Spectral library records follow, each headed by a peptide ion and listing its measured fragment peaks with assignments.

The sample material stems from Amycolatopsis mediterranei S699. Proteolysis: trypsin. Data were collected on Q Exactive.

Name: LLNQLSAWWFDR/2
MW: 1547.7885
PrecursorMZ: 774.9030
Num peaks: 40
116.425 7
120.081 31 imm(F)
132.077 7
175.119 40 y1
199.180 48 a2
205.097 31
226.082 8
227.175 31 b2
243.108 30 internal NQ
270.144 7
276.135 8
303.177 12
303.696 11
341.218 10 b3
345.155 6 internal SAW
356.192 23 internal LNQ
358.244 7
416.262 11
437.212 12 y3
469.277 20 b4
529.342 7
623.288 24 y4
642.426 8
643.426 8
758.463 9
809.368 32 y5
871.493 30
872.495 35
880.408 32 y6
967.442 100 y7
968.433 30
982.536 11
984.571 33
985.586 55
1080.523 60 y8
1098.657 24
1185.689 23
1208.561 22 y9
1272.730 22
1322.618 33 y10
Estimated confidence: very strong, 99%